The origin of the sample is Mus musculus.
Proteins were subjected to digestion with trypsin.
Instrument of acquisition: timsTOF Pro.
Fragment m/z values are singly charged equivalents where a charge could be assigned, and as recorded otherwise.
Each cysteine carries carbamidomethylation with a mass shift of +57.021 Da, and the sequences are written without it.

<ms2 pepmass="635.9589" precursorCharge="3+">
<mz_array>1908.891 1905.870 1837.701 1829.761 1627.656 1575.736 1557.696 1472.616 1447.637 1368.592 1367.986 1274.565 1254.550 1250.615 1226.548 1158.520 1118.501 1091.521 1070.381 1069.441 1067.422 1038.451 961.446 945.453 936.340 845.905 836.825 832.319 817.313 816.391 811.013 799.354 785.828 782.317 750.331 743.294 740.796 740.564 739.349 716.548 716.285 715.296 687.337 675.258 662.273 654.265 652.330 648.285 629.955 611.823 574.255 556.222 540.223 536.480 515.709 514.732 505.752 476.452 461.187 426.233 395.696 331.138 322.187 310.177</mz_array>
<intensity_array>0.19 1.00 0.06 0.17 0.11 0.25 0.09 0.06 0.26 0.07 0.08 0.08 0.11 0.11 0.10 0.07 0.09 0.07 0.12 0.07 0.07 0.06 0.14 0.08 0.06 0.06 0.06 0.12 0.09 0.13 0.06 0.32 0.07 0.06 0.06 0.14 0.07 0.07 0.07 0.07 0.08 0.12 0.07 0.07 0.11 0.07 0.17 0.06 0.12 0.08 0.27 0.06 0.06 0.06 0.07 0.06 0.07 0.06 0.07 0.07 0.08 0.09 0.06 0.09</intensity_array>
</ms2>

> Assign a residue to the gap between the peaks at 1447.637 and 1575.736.
The separation is 128.099, consistent with lysine (K) at residue mass 128.095.

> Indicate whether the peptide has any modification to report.
No.

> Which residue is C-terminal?
K = lysine.

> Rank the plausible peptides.
GCLKDIEEGDHNVEYK
P(correct): 99%

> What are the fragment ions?
310.177  y_2
331.138  b_3
574.255  b_5
629.955  prec-H2O^3
652.330  y_5
687.337  b_6
799.354  b_7-NH3
816.391  b_7
945.453  b_8
961.446  y_8
1226.548  a_11
1254.550  b_11
1368.592  b_12
1447.637  y_12
1557.696  y_13-H2O
1575.736  y_13
1905.870  prec

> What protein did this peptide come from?
Four and a half LIM domains 4 (Fhl4, Q8CDC8), residues 102 to 117.

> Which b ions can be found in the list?
b3, b5, b6, b7, b8, b11 and b12.

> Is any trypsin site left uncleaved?
1 skipped, after K4.